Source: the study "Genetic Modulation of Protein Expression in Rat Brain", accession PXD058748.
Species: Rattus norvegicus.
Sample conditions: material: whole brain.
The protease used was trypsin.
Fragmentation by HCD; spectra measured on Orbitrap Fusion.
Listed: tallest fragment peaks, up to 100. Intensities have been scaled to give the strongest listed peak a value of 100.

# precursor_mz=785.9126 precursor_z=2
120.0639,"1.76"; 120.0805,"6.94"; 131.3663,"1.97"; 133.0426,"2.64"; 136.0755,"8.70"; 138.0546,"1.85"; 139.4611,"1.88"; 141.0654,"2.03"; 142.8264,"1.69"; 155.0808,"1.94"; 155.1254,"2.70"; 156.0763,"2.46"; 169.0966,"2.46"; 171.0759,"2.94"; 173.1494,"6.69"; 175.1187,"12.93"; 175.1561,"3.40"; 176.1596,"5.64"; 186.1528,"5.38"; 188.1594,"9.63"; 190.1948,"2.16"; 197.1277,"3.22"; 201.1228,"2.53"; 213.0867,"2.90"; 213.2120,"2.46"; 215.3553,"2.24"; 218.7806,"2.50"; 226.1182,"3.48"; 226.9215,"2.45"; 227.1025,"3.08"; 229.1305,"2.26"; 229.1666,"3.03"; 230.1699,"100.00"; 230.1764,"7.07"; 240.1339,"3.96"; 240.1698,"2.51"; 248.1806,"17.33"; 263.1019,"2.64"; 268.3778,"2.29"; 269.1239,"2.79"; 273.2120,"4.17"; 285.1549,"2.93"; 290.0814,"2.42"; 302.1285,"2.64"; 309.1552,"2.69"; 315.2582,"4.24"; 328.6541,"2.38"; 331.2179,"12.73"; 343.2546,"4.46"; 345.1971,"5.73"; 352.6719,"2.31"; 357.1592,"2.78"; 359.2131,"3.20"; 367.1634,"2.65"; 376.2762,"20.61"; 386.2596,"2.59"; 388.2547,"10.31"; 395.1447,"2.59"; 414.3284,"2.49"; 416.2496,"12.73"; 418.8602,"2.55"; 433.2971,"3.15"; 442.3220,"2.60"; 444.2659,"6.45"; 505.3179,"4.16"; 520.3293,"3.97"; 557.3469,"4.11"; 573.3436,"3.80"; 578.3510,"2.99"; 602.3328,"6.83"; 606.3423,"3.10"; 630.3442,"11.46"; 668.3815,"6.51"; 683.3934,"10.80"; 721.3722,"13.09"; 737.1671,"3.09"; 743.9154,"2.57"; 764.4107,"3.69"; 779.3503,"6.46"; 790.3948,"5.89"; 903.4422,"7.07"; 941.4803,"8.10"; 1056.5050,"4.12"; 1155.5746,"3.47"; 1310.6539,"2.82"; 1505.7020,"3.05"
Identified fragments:
376.2762 → y1
505.3179 → y2
668.3815 → y3
941.4803 → y6
1056.5050 → y7
1155.5746 → y8
416.2496 → b1
630.3442 → b3
903.4422 → b6
388.2547 → a1
136.0755 → imm. Y
230.1699 → tag ion
Likeliest peptide: [TMT6plex]-WVDGTDYEK[TMT6plex]
Posterior probability: 99%
Modified residues: a TMT 6/10/11-plex tag on the N-terminus and a TMT 6/10/11-plex tag on K9
Calculated mass: 1569.8081 Da
Precursor error: +1.6 ppm
Explained intensity: 40%
Order not shown by the fragments: G4-D6